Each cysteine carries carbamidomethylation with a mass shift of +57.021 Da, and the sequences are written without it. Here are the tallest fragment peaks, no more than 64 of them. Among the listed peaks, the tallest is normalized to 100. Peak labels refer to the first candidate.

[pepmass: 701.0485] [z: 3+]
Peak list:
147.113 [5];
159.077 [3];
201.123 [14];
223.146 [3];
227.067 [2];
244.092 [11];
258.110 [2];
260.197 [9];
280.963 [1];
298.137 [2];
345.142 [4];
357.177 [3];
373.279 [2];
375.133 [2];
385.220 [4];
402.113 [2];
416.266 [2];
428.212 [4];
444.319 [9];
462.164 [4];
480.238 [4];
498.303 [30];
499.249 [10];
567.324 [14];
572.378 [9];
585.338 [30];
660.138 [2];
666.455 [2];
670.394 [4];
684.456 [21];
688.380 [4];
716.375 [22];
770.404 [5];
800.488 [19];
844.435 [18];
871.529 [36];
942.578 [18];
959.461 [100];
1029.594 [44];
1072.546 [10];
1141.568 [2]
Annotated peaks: 959.461 b8; 1029.594 y10; 871.529 y8; 498.303 b4; 585.338 b5; 716.375 b6; 800.488 y7; 844.435 b7; 201.123 internal LS; 567.324 b5-H2O; 244.092 internal QD; 1072.546 b9; 572.378 y5; 444.319 y4; 260.197 y2; 147.113 y1; 462.164 internal SMQD; 385.220 b3; 345.142 internal SAAD; 428.212 internal ADIQ; 480.238 b8(2+); 688.380 a6; 357.177 internal QDL; 159.077 internal SA; 1141.568 b10-H2O; 375.133 internal MQD; 373.279 y3; 258.110 internal AAD
Assignment: RDLLSMQDLSAADIQAILK [99%]
Modified residues: none; Elemental formula: C90H157N25O30S; Calculated mass: 2100.1249 Da; Precursor mass error: -0.6 ppm; Share of listed intensity explained: 85%; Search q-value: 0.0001; Protein match: Ornithine carbamoyltransferase (argF, A0A060HP68); Location: 13-31; Species: Nitrososphaera viennensis; Precursor neutral mass: 2100.124 Da

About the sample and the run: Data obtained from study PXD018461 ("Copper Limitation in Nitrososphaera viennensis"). The sample originates from Nitrososphaera viennensis EN76. Sample conditions: strain: EN76; material: cells; treatment: copper limitation (TETA chelator); time: 13 days; extract: TRIzol protein extract. Proteins were proteolysed with trypsin. Note that the instrument was Q Exactive Plus. Where isotope peaks gave a fragment's charge, it was converted to its singly charged m/z.